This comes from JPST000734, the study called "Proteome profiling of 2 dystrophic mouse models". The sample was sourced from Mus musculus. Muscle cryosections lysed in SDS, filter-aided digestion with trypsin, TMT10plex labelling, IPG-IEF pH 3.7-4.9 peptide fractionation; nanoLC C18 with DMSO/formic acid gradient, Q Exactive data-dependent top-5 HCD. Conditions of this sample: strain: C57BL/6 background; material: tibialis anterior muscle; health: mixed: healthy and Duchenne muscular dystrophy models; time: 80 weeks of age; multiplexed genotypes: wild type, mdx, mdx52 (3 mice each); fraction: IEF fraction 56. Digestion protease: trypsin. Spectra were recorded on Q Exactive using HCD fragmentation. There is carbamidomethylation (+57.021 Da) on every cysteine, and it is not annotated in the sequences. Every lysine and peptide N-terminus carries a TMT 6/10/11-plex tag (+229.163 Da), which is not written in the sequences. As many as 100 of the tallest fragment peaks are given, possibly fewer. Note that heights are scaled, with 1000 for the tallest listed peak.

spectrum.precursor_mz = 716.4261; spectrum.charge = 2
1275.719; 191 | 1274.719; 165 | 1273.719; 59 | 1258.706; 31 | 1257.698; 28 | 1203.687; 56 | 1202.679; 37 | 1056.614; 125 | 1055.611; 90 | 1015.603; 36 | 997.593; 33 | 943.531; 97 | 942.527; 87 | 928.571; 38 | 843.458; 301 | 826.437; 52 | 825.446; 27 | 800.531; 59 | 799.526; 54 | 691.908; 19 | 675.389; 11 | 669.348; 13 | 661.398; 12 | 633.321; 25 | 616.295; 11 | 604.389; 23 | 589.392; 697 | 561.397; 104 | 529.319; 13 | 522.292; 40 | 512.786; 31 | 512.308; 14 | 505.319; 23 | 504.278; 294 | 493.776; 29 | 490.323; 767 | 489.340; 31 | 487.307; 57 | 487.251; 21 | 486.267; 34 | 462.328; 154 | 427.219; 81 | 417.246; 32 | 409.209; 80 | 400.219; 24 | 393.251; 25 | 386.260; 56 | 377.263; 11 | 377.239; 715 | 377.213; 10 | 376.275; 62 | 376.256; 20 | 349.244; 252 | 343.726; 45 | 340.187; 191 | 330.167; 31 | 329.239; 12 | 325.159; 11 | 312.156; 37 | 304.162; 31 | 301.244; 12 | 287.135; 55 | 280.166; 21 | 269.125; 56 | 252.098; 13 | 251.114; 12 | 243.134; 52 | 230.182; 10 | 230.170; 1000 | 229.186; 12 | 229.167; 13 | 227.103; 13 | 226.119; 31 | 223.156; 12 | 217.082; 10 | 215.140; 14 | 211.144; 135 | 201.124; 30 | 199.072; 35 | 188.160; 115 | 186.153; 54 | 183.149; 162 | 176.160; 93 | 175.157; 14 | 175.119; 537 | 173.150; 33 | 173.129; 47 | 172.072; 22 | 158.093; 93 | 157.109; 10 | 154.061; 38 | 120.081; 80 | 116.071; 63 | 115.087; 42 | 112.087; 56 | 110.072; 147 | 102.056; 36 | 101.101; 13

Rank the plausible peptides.
FLVPIESIER [very strong, 99%]

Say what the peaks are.
175.119 is y1; 304.162 is y2; 417.246 is y3; 504.278 is y4; 633.321 is y5; 843.458 is y7; 942.527 is y8; 1055.611 is y9; 377.239 is b1; 490.323 is b2; 589.392 is b3; 799.526 is b5; 928.571 is b6; 1015.603 is b7; 157.109 is y1-H2O; 158.093 is y1-NH3; 287.135 is y2-NH3; 400.219 is y3-NH3; 486.267 is y4-H2O; 487.251 is y4-NH3; 616.295 is y5-NH3; 825.446 is y7-H2O; 826.437 is y7-NH3; 997.593 is b7-H2O; 349.244 is a1; 462.328 is a2; 561.397 is a3; 173.129 is int(SI-CO); 183.149 is int(PI-CO); 199.072 is int(ES-H2O); 201.124 is int(SI); 211.144 is int(PI); 215.140 is int(IE-CO); 217.082 is int(ES); 243.134 is int(IE); 312.156 is int(IES-H2O); 330.167 is int(IES); 340.187 is int(PIE); 427.219 is int(PIES); 669.348 is int(PIESIE); 102.056 is imm. E; 112.087 is imm. R-NH3; 120.081 is imm. F; 230.170 is whole tag; 943.531 is y8 13C

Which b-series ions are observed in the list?
b1, b2, b3, b5, b6 and b7.

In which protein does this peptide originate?
Endonuclease G, mitochondrial (Endog, O08600), residues 260 to 269.